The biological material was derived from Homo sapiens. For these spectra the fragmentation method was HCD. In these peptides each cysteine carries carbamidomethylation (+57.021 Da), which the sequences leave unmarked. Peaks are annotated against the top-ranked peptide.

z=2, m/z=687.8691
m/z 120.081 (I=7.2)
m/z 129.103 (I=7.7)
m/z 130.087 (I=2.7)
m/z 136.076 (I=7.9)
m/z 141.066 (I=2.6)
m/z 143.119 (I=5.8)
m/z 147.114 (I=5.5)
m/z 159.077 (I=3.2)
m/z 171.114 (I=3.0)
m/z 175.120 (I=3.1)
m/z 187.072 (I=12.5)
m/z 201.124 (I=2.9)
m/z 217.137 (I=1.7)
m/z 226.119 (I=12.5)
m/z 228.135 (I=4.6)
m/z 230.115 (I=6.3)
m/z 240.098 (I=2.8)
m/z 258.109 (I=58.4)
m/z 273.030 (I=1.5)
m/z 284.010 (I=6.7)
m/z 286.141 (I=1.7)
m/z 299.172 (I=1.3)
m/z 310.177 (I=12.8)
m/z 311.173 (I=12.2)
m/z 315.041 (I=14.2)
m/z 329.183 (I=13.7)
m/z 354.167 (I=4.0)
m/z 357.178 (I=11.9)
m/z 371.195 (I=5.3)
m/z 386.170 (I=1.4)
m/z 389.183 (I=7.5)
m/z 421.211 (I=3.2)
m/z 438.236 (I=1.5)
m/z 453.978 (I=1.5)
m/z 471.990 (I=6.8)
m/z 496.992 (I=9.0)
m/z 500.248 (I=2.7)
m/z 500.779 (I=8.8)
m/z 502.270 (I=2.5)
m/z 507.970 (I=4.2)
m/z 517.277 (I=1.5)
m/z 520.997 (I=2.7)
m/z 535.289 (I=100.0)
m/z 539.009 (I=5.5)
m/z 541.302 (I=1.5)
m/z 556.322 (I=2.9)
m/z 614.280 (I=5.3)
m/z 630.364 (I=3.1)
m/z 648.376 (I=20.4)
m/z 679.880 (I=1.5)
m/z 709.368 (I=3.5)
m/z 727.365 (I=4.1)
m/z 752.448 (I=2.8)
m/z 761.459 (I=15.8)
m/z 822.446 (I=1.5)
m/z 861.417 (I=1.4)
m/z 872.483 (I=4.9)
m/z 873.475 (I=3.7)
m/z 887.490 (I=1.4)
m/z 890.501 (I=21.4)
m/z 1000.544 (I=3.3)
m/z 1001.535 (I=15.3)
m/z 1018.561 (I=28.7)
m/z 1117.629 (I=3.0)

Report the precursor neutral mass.
1373.724 Da, obtained as 2 × (m/z − 1.00728).

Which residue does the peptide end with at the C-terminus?
Lysine, i.e. K.

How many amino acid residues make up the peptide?
Residue count: 12.

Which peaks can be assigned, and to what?
147.114  y1 +K
310.177  y2 +Y
438.236  y3 +Q
535.289  y4 +P
648.376  y5 +L
761.459  y6 +L
890.501  y7 +E
1018.561  y8 +Q
1117.629  y9 +V
187.072  b2 +AD
258.109  b3 +A
357.178  b4 +V
614.280  b6 +QE
727.365  b7 +L
129.103  y1-H2O
130.087  y1-NH3
421.211  y3-NH3
517.277  y4-H2O
872.483  y7-H2O
873.475  y7-NH3
1000.544  y8-H2O
1001.535  y8-NH3
500.779  y8-H2O++
240.098  b3-H2O
822.446  b8-H2O
159.077  a2
230.115  a3
329.183  a4
143.119  internal AV-CO
171.114  internal AV
226.119  internal PQ
228.135  internal VQ
286.141  internal DAV
299.172  internal AVQ
371.195  internal QEL
389.183  internal PQY
502.270  internal LPQY
136.076  immonium Y

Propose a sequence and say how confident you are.
* ADAVQELLPQYK - 99%

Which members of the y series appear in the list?
y1, y2, y3, y4, y5, y6, y7, y8 and y9.

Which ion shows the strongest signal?
Peak m/z 535.289 -> y4: the last 4 residues (PQYK), charge 1+.